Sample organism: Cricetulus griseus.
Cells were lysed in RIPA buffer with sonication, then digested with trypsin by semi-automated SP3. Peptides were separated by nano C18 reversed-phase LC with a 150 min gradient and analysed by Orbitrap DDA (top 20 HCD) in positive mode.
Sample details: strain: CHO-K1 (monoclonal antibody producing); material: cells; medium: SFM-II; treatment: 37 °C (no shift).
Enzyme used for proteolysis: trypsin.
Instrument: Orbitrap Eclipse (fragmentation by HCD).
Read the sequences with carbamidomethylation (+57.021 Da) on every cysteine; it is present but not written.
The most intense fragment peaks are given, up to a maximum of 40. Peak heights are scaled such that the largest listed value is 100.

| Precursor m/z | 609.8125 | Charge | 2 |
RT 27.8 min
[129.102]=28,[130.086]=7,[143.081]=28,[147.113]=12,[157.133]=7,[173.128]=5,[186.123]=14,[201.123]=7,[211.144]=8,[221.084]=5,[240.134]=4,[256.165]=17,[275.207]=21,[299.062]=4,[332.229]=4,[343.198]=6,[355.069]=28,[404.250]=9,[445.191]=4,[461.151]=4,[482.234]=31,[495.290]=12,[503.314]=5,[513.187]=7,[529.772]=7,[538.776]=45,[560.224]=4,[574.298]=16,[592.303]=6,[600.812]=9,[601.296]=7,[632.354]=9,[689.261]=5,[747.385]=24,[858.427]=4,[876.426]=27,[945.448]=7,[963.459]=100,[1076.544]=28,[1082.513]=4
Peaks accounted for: 147.11 is y1, 275.21 is y2, 404.25 is y3, 503.31 is y4, 632.35 is y5, 747.39 is y6, 876.43 is y7, 963.46 is y8, 482.23 is y8^2, 1076.54 is y9, 538.78 is y9^2, 574.30 is y10^2, 143.08 is b2, 256.17 is b3, 343.20 is b4, 129.10 is y1-H2O, 130.09 is y1-NH3, 858.43 is y7-H2O, 945.45 is y8-H2O, 529.77 is y9-H2O^2, 600.81 is parent-H2O^2, 601.30 is parent-NH3^2, 173.13 is internal LS-CO, 201.12 is internal LS, 445.19 is internal LSED, 461.15 is internal SEDE
Top hit: AALSEDEVEKK (99%)
PTMs: none; Molecular formula: C51H87N13O21; Monoisotopic mass: 1217.6139 Da; Error: -2.9 ppm; Neutral mass: 1217.610 Da; Order not shown by the fragments: none